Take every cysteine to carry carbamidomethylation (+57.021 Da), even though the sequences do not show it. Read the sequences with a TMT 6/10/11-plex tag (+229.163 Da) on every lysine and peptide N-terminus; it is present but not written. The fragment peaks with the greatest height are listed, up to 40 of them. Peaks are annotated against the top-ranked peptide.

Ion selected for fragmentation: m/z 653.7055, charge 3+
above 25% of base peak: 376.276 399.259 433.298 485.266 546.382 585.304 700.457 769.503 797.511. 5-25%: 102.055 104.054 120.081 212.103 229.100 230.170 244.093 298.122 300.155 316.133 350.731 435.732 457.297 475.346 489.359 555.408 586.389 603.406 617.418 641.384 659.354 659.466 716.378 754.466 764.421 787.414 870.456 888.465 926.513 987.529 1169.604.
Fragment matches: 376.276 -> y1 +K, 433.298 -> y2 +G, 546.382 -> y3 +I, 659.466 -> y4 +L, 457.297 -> b2 +NL, 641.384 -> b4 +PS, 754.466 -> b5 +L, 926.513 -> b7 +GD, 1169.604 -> b9 +NE, 102.055 -> E immonium, 104.054 -> M immonium, 230.170 -> intact tag
Possible peptides:
- NLPSLGDNEMLIGK (0.99)
PTMs: only the fixed ones; Calculated monoisotopic mass: 1958.0912 Da; Mass error: +1.7 ppm; Intensity explained: 42%; Backbone bonds with an ion: 9 of 13; Measured neutral mass: 1958.095 Da; Residues whose order the peaks leave open: N1-L2, P3-S4, G6-D7, N8-E9
Probably co-isolated: GTEAAGATVVEAVPMSLPPQVK, 4+, precursor 653.37. Ions: 475.346 -> y2, 603.406 -> y3, 659.354 -> b5, 700.457 -> y4, 716.378 -> b6, 787.414 -> b7, 797.511 -> y5, 888.465 -> b8, 987.529 -> b9

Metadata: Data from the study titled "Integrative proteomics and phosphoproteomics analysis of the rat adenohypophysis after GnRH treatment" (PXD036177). Origin (species): Rattus norvegicus. The sample: material: adenohypophysis; multiplexed conditions: negative control and GnRH (gonadorelin) treated. Peptides were generated by digestion with trypsin. The peptide ions were fragmented by HCD; the mass spectrometer was Q Exactive HF.